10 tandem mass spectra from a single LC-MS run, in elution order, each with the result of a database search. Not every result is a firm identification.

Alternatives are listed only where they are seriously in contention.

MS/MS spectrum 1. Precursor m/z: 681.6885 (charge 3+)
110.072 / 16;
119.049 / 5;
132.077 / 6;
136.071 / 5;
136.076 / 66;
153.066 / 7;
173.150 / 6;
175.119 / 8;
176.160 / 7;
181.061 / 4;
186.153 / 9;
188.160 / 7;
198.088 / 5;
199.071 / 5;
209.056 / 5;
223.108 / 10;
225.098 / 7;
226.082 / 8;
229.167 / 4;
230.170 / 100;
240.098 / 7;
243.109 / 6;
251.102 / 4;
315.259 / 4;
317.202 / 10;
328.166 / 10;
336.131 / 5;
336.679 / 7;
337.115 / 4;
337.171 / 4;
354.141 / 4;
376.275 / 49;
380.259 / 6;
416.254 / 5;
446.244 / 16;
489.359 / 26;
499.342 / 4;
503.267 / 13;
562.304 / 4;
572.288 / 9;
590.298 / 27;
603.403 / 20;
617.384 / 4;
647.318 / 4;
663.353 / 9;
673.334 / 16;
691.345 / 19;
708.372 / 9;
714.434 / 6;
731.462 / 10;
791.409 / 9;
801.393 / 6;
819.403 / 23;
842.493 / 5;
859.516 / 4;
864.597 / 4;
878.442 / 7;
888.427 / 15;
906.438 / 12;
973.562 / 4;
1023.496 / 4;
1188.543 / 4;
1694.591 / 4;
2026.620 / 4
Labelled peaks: 376.275 (y1), 489.359 (y2), 603.403 (y3), 731.462 (y4), 859.516 (y5), 973.562 (y6), 317.202 (b1), 446.244 (b2), 503.267 (b3), 590.298 (b4), 691.345 (b5), 819.403 (b6), 906.438 (b7), 714.434 (y4-NH3), 842.493 (y5-NH3), 572.288 (b4-H2O), 673.334 (b5-H2O), 801.393 (b6-H2O), 888.427 (b7-H2O), 562.304 (a4), 663.353 (a5), 791.409 (a6), 878.442 (a7), 223.108 (int. SY-CO), 243.109 (int. NQ), 251.102 (int. SY), 136.076 (imm(Y)), 230.170 (tag ion)
Peptide: (+229.16)-SEGSTQSYNQQNLK(+229.16) as its M+1 isotope
Confidence in the match: 95%
Mods: a TMT 6/10/11-plex tag on the N-terminus and a TMT 6/10/11-plex tag on K14
Order not fixed by the main ion series: none

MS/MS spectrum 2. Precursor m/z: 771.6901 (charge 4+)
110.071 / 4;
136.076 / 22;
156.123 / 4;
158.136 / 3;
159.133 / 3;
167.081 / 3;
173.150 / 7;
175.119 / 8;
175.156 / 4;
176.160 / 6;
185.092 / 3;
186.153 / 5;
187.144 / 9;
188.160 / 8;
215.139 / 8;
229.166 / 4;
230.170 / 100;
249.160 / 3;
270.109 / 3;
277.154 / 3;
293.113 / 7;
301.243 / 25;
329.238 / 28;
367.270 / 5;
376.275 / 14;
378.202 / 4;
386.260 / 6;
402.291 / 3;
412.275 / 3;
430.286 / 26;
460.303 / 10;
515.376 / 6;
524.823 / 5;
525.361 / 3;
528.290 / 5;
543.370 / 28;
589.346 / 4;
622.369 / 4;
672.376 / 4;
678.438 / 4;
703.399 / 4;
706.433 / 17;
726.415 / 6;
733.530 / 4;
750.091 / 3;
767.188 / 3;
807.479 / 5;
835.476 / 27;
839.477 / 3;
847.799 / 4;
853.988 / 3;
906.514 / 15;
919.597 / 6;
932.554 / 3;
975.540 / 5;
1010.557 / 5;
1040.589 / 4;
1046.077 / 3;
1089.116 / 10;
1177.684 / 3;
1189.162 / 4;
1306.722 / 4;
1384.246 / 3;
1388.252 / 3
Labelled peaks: 376.275 (y1), 733.530 (y2), 367.270 (y2++), 919.597 (y4), 460.303 (y4++), 524.823 (y5++), 1177.684 (y6), 589.346 (y6++), 1306.722 (y7), 703.399 (y8++), 932.554 (y10++), 1040.589 (y12++), 1089.116 (y13++), 726.415 (y13+++), 750.091 (y14+++), 1189.162 (y15++), 329.238 (b1), 430.286 (b2), 543.370 (b3), 706.433 (b4), 835.476 (b5), 906.514 (b6), 839.477 (b11++), 412.275 (b2-H2O), 525.361 (b3-H2O), 301.243 (a1), 402.291 (a2), 515.376 (a3), 678.438 (a4), 807.479 (a5), 767.188 (prec-NH3++++), 167.081 (int. PS-H2O), 185.092 (int. PS), 187.144 (int. TL-CO), 215.139 (int. TL), 249.160 (int. LY-CO), 277.154 (int. LY), 293.113 (int. YE), 378.202 (int. TLY), 136.076 (imm(Y)), 230.170 (tag ion)
Peptide: (+229.16)-VTLYEAPSETK(+229.16)VEEEGEK(+229.16)K(+229.16) as its M+1 isotope
Confidence in the match: 99%
Mods: a TMT 6/10/11-plex tag on the N-terminus, a TMT 6/10/11-plex tag on K11, a TMT 6/10/11-plex tag on K18 and a TMT 6/10/11-plex tag on K19
Order not fixed by the main ion series: S8-E9, T10-K11, G16-E17

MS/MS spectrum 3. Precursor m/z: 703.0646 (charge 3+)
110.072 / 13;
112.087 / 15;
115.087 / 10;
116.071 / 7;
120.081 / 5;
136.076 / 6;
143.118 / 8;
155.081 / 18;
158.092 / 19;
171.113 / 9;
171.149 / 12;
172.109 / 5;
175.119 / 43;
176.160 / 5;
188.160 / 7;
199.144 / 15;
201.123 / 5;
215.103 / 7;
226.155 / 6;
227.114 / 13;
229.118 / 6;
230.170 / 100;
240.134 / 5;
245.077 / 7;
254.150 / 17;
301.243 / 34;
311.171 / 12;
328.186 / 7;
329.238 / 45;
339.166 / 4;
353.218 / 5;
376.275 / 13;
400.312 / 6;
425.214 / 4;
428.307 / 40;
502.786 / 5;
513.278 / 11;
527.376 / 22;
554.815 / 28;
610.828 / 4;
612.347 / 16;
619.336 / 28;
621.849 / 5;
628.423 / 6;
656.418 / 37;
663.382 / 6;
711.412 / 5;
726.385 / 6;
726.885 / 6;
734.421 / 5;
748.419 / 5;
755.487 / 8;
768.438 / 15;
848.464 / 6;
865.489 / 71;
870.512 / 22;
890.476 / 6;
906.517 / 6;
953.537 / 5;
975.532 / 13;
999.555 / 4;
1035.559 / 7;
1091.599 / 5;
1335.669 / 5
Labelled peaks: 175.119 (y1), 513.278 (y5), 612.347 (y6), 711.412 (y7), 768.438 (y8), 865.489 (y9), 554.815 (y11++), 619.336 (y12++), 726.385 (y14++), 329.238 (b1), 428.307 (b2), 527.376 (b3), 656.418 (b4), 755.487 (b5), 870.512 (b6), 999.555 (b7), 621.849 (b9++), 748.419 (b12++), 158.092 (y1-NH3), 425.214 (y4-NH3), 848.464 (y9-NH3), 502.786 (y10-NH3++), 1091.599 (y11-NH3), 610.828 (y12-NH3++), 1335.669 (y13-NH3), 301.243 (a1), 400.312 (a2), 628.423 (a4), 143.118 (int. VA-CO), 155.081 (int. PG), 171.113 (int. VA), 171.149 (int. VV-CO), 199.144 (int. VV), 201.123 (int. VE-CO), 215.103 (int. VD), 229.118 (int. VE), 245.077 (int. DE), 254.150 (int. PGV), 328.186 (int. VVE), 339.166 (int. AD(-18.01)GL), 353.218 (int. PGVV), 112.087 (imm(R-NH3)), 230.170 (tag ion), 726.885 (y14++ 13C)
Peptide: (+229.16)-VVVEVDESRPGVVAD(-18.01)GLR
Confidence in the match: 85%
Mods: a TMT 6/10/11-plex tag on the N-terminus and dehydration on D15
Order not fixed by the main ion series: S8-R9, A14-L17

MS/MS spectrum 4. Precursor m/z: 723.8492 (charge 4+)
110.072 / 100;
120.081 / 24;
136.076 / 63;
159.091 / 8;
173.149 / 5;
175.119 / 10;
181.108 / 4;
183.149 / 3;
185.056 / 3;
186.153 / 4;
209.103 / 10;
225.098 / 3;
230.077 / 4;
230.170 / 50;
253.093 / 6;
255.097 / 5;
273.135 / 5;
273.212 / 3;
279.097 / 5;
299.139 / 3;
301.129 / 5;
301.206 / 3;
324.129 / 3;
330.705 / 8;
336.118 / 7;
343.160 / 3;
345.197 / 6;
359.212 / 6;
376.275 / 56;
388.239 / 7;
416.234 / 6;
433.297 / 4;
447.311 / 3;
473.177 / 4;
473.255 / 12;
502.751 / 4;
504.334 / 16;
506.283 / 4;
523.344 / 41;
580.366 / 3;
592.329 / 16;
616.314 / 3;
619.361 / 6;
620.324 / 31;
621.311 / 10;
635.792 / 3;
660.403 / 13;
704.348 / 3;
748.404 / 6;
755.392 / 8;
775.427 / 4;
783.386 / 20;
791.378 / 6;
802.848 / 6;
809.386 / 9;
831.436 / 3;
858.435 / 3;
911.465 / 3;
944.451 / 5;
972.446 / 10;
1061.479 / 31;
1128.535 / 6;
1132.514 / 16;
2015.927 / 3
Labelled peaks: 376.275 (y1), 523.344 (y2), 660.403 (y3), 330.705 (y3++), 775.427 (y4), 502.751 (y6++), 416.234 (b2), 473.255 (b3), 620.324 (b4), 783.386 (b5), 1061.479 (b7), 1132.514 (b8), 802.848 (b12++), 388.239 (a2), 592.329 (a4), 755.392 (a5), 181.108 (int. AH-CO), 209.103 (int. AH), 225.098 (int. DH-CO), 230.077 (int. ND), 253.093 (int. DH), 273.135 (int. HY-CO), 279.097 (int. YD), 301.129 (int. HY), 324.129 (int. DAH), 336.118 (int. YGD), 343.160 (int. LND), 473.177 (int. HYGD), 110.072 (imm(H)), 120.081 (imm(F)), 136.076 (imm(Y)), 230.170 (tag ion)
Peptide: (+229.16)-GEGFYYDAHYGDLGLNDDHFK(+229.16) as its M+1 isotope
Confidence in the match: 99%
Mods: a TMT 6/10/11-plex tag on the N-terminus and a TMT 6/10/11-plex tag on K21
Order not fixed by the main ion series: G1-E2, Y6-D7, H9-D12, L13-L15, N16-D17

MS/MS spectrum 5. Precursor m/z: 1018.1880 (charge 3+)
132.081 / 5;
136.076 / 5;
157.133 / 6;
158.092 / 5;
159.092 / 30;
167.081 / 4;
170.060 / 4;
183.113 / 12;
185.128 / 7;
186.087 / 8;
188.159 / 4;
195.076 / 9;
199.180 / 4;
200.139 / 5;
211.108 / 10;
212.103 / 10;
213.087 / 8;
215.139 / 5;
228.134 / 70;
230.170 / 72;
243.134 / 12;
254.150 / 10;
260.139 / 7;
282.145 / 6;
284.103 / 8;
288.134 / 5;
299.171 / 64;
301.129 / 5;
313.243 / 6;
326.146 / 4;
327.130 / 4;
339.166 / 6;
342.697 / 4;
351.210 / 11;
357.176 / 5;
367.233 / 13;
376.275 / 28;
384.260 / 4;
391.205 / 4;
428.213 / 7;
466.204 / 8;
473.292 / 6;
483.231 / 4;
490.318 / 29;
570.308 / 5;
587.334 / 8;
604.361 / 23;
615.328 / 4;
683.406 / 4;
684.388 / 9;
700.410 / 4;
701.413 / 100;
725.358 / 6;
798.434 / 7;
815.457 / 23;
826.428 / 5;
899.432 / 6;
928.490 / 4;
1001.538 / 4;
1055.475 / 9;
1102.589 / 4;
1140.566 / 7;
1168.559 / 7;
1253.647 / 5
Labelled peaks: 376.275 (y1), 490.318 (y2), 604.361 (y3), 701.413 (y4), 351.210 (y4++), 815.457 (y5), 1001.538 (y6), 1102.589 (y7), 228.134 (b2), 299.171 (b3), 473.292 (y2-NH3), 587.334 (y3-NH3), 683.406 (y4-H2O), 684.388 (y4-NH3), 342.697 (y4-NH3++), 798.434 (y5-NH3), 211.108 (b2-NH3), 282.145 (b3-NH3), 200.139 (a2), 157.133 (int. AL-CO), 158.092 (int. NA-CO), 185.128 (int. AL), 186.087 (int. NA), 212.103 (int. NP), 213.087 (int. PD), 215.139 (int. LE-CO), 243.134 (int. LE), 260.139 (int. TW-CO), 288.134 (int. TW), 301.129 (int. WN), 326.146 (int. NPN), 327.130 (int. PDN), 357.176 (int. EGGL), 428.213 (int. NALE), 483.231 (int. PDNR), 725.358 (int. PDNRIE), 159.092 (imm(W)), 230.170 (tag ion)
Peptide: LNALEPDNRIESEGGLIETWNPNNK(+229.16)
Confidence in the match: 90%
Mods: a TMT 6/10/11-plex tag on K25
Order not fixed by the main ion series: L1-N2, L4-E18

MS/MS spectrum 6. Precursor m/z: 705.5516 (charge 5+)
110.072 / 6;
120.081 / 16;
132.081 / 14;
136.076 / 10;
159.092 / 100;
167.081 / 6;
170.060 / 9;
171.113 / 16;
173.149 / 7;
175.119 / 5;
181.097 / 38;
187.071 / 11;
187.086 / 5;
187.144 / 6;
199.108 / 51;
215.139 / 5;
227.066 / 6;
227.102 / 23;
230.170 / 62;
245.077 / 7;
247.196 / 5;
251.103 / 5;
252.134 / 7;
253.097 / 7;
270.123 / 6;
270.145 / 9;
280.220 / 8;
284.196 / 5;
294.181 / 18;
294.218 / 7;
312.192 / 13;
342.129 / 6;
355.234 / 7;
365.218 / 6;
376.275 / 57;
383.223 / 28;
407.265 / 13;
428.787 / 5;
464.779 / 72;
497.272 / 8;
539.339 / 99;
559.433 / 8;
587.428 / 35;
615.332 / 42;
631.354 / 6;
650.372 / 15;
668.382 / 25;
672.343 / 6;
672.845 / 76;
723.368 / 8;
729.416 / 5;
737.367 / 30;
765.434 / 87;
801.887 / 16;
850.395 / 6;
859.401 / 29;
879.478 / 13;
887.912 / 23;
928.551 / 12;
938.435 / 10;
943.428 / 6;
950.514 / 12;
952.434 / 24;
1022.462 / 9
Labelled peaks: 376.275 (y1), 539.339 (y2), 668.382 (y3), 765.434 (y4), 383.223 (y4++), 879.478 (y5), 950.514 (y6), 631.354 (y9++), 587.428 (b1), 294.218 (b1++), 407.265 (b3++), 928.551 (b4), 464.779 (b4++), 615.332 (b6++), 672.845 (b7++), 737.367 (b8++), 801.887 (b9++), 859.401 (b10++), 887.912 (b11++), 952.434 (b12++), 650.372 (y3-H2O), 850.395 (b10-H2O++), 943.428 (b12-H2O++), 559.433 (a1), 171.113 (int. PT-CO), 181.097 (int. PT-H2O), 187.071 (int. GE), 187.144 (int. TI-CO), 199.108 (int. PT), 215.139 (int. TI), 227.066 (int. ED-H2O), 227.102 (int. PE), 245.077 (int. ED), 252.134 (int. TAP-H2O), 270.145 (int. TAP), 294.181 (int. PTI-H2O), 312.192 (int. PTI), 342.129 (int. PED), 497.272 (int. PTIAN), 136.076 (imm(Y)), 159.092 (imm(W)), 230.170 (tag ion)
Peptide: (+229.16)-K(+229.16)PEDWDDEEDGEWTAPTIANPEYK(+229.16) as its M+1 isotope
Confidence in the match: 99%
Mods: a TMT 6/10/11-plex tag on the N-terminus, a TMT 6/10/11-plex tag on K1 and a TMT 6/10/11-plex tag on K24
Order not fixed by the main ion series: P2-E3, W5-D6, W13-A15, P16-I18

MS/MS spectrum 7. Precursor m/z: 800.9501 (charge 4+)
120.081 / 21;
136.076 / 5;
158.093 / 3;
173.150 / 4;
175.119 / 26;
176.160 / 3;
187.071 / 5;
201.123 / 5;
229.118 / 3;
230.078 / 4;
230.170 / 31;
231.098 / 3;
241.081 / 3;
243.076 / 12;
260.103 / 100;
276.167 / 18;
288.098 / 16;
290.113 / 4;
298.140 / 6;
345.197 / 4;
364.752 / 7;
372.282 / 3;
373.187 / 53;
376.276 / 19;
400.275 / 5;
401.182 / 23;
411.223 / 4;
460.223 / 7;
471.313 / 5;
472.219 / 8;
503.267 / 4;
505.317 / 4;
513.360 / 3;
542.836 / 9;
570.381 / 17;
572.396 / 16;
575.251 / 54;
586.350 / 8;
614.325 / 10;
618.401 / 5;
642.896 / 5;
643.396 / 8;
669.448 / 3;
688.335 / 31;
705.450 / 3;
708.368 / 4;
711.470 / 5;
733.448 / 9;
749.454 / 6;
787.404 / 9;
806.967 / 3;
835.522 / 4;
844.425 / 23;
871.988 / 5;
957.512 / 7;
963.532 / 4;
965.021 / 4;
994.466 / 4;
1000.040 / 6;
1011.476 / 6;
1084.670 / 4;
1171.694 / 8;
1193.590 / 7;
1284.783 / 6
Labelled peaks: 175.119 (y1), 614.325 (y5), 1084.670 (y7), 542.836 (y7++), 835.522 (y10++), 345.197 (b1), 460.223 (b2), 575.251 (b3), 688.335 (b4), 787.404 (b5), 844.425 (b6), 957.512 (b7), 158.093 (y1-NH3), 230.170 (tag ion)
Peptide: (+229.16)-DDDIVGILETDDIK(+229.16)DLK(+229.16)PLNDR as its M+1 isotope
Confidence in the match: 99%
Mods: a TMT 6/10/11-plex tag on the N-terminus, a TMT 6/10/11-plex tag on K14 and a TMT 6/10/11-plex tag on K17
Order not fixed by the main ion series: L8-D12, I13-D15, L16-K17, P18-D21

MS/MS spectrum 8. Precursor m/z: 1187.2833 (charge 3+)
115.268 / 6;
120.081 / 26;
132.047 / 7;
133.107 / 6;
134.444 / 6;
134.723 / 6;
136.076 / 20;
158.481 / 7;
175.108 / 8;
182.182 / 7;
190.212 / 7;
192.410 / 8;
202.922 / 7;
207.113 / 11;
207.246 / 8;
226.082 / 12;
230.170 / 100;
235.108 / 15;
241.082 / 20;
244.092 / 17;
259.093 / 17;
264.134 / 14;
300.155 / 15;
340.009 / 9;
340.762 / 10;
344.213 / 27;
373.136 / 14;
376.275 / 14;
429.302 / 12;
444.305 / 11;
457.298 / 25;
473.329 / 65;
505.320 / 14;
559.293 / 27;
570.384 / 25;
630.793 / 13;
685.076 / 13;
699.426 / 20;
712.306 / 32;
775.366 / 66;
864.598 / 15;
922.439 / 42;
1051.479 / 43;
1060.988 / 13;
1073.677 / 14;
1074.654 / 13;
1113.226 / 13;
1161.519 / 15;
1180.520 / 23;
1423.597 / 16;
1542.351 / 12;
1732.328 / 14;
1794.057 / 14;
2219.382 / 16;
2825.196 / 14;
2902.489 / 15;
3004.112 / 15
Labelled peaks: 376.275 (y1), 473.329 (y2), 444.305 (y4++), 1073.677 (y6), 559.293 (b3), 775.366 (b5), 922.439 (b6), 1051.479 (b7), 1180.520 (b8), 1423.597 (b10), 226.082 (int. GEG-H2O), 244.092 (int. GEG), 300.155 (int. AID), 373.136 (int. EEN), 120.081 (imm(F)), 136.076 (imm(Y)), 230.170 (tag ion)
Peptide: (+229.16)-VDDSEFEENEVYAIDIVTSTGEGK(+229.16)PK(+229.16) as its M+1 isotope
Confidence in the match: 90%
Mods: a TMT 6/10/11-plex tag on the N-terminus, a TMT 6/10/11-plex tag on K24 and a TMT 6/10/11-plex tag on K26
Order not fixed by the main ion series: V1-D3, S4-E5, N9-E10, V11-T20, G21-E22, G23-K24

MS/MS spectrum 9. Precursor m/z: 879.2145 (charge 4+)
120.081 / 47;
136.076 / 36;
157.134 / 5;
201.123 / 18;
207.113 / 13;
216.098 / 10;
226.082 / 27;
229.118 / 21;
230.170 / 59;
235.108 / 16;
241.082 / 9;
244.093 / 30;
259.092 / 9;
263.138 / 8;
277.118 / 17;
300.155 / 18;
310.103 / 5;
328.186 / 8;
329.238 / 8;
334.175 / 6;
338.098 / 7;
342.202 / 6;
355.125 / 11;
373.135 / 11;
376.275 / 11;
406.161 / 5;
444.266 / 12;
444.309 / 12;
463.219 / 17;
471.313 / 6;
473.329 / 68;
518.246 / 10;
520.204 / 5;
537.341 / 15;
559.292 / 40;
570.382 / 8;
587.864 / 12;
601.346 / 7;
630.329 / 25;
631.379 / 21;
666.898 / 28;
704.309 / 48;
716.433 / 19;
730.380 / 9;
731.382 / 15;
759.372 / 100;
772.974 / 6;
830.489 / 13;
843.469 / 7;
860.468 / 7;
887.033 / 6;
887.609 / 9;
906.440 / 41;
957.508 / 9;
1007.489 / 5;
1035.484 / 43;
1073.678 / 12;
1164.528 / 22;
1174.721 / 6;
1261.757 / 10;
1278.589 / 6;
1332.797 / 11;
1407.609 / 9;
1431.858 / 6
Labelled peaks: 376.275 (y1), 473.329 (y2), 887.609 (y4), 444.309 (y4++), 1073.678 (y6), 537.341 (y6++), 1174.721 (y7), 587.864 (y7++), 1261.757 (y8), 631.379 (y8++), 1332.797 (y9), 666.898 (y9++), 1431.858 (y10), 716.433 (y10++), 772.974 (y11++), 830.489 (y12++), 887.033 (y13++), 329.238 (b1), 444.266 (b2), 559.292 (b3), 630.329 (b4), 759.372 (b5), 906.440 (b6), 1035.484 (b7), 1164.528 (b8), 1407.609 (b10), 731.382 (a5), 1007.489 (a7), 201.123 (int. EV-CO), 207.113 (int. YA-CO), 216.098 (int. EN-CO), 226.082 (int. EN-H2O), 229.118 (int. EV), 235.108 (int. YA), 241.082 (int. EE-H2O), 244.093 (int. EN), 259.092 (int. EE), 263.138 (int. VY), 277.118 (int. EF), 300.155 (int. AID), 328.186 (int. DIV), 334.175 (int. VYA), 342.202 (int. IDI), 355.125 (int. EEN-H2O), 373.135 (int. EEN), 406.161 (int. EFE), 463.219 (int. EVYA), 520.204 (int. FEEN), 120.081 (imm(F)), 136.076 (imm(Y)), 230.170 (tag ion)
Peptide: (+229.16)-VDDAEFEENEVYAIDIVASTGEGK(+229.16)PK(+229.16) as its M+1 isotope
Confidence in the match: 99%
Mods: a TMT 6/10/11-plex tag on the N-terminus, a TMT 6/10/11-plex tag on K24 and a TMT 6/10/11-plex tag on K26
Order not fixed by the main ion series: N9-E10, V11-A13, G21-E22, G23-K24

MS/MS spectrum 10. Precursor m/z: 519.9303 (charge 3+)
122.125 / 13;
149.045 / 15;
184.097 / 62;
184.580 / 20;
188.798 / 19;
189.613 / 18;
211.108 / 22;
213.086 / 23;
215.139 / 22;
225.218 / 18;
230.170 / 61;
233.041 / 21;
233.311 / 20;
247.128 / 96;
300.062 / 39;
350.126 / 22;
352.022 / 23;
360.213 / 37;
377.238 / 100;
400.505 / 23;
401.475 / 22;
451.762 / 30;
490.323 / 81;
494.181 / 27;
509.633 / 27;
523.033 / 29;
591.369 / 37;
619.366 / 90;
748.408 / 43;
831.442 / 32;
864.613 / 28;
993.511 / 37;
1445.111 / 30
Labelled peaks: no assignments
Peptide: unidentified

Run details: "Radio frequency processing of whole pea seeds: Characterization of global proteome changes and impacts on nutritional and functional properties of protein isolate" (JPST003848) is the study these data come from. The sample comes from Lathyrus oleraceus subsp. oleraceus. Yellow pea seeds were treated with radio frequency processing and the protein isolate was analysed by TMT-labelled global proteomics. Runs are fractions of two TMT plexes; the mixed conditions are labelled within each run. Sample details: material: seed protein isolate. The proteins underwent trypsin digestion. Run on Q Exactive, fragmented with HCD.